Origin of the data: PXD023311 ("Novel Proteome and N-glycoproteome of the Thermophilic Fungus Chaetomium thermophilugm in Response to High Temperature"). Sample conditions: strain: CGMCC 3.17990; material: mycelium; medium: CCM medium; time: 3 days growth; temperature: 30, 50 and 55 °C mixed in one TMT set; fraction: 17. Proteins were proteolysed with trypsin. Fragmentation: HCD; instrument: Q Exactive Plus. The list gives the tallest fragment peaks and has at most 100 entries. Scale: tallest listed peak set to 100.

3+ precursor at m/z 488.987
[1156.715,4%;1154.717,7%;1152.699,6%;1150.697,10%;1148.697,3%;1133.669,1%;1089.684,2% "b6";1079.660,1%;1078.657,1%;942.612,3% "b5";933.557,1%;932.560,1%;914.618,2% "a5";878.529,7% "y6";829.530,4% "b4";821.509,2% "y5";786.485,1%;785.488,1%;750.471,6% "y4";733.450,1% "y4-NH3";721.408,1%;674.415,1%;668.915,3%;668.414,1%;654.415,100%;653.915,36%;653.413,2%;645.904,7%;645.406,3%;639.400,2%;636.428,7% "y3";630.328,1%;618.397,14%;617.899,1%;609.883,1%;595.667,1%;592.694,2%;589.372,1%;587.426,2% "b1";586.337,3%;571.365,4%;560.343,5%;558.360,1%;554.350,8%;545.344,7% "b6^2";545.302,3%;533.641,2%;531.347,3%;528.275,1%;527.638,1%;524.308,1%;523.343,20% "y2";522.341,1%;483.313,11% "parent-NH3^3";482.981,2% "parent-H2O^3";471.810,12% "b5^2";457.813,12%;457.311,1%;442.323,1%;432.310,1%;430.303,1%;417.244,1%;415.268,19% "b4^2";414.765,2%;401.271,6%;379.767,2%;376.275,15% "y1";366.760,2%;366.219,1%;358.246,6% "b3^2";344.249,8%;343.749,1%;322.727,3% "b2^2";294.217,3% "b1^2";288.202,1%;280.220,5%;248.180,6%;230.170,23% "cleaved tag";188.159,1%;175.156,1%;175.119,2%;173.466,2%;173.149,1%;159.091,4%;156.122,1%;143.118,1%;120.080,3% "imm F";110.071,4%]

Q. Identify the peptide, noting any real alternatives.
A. (+229.16)-K(+229.16)GANLFK(+229.16)
Probability: 99%
Other possibilities: -

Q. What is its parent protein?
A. Cytochrome c (CTHT_0002850, G0RZG2, Chaetomium thermophilum), residues 10 to 16.

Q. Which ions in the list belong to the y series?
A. y1, y2, y3, y4, y5 and y6.